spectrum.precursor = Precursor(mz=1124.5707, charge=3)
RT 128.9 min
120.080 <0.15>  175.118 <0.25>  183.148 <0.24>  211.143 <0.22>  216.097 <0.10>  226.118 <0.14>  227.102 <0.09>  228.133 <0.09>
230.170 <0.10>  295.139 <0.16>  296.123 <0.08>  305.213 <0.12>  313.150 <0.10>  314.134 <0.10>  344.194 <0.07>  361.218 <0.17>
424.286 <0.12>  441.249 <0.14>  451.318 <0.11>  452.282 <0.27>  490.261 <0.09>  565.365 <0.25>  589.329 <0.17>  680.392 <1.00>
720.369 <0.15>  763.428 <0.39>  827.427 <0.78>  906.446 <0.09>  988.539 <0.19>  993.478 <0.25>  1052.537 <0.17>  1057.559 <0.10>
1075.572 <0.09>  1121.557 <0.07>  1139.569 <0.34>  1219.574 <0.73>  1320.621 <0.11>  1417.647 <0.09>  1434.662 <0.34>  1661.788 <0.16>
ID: [TMTpro]-FLDM[Oxidation]PQSPLFTLNLNTPESWMVESVR
Confidence in the match: 99%
Modifications: a TMTpro tag on the N-terminus and oxidation on M4; Chemical formula: C146[13C]7H236N34[15N]2O45S2; Bond coverage: 17 of 25; Source protein: UDP-glucose:glycoprotein glucosyltransferase 1 (Uggt1, Q6P5E4); Neutral mass: 3370.690 Da
Ions assigned:
mz,ion
120.080,Imm-F
175.118,y(1)
183.148,int. PL-CO
211.143,int. PL
216.097,int. QS
226.118,int. PQ
227.102,int. PE
228.133,int. LN
295.139,int. PQS-H2O
296.123,int. PES-H2O
305.213,intact tag
313.150,int. PQS
314.134,int. PES
344.194,y(3)-NH3
361.218,y(3)
424.286,a(1)
452.282,b(1)
490.261,y(4)
565.365,b(2)
589.329,y(5)
680.392,b(3)
720.369,y(6)
763.428,b(4)-CH4SO
827.427,b(4)
906.446,y(7)
988.539,b(6)-CH4SO
993.478,y(8)
1052.537,b(6)
1075.572,b(7)-CH4SO
1121.557,b(7)-H2O
1139.569,b(7)
1219.574,y(10)
1320.621,y(11)
1417.647,y(12)-NH3
1434.662,y(12)
1661.788,y(14)

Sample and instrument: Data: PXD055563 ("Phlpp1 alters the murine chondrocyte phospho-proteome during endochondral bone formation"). Sample from Mus musculus. Conditions of this sample: material: chondrocytes; extract: total protein (unenriched); fraction: 01. The peptides come from proteins digested with trypsin. Instrument = Orbitrap Fusion Lumos.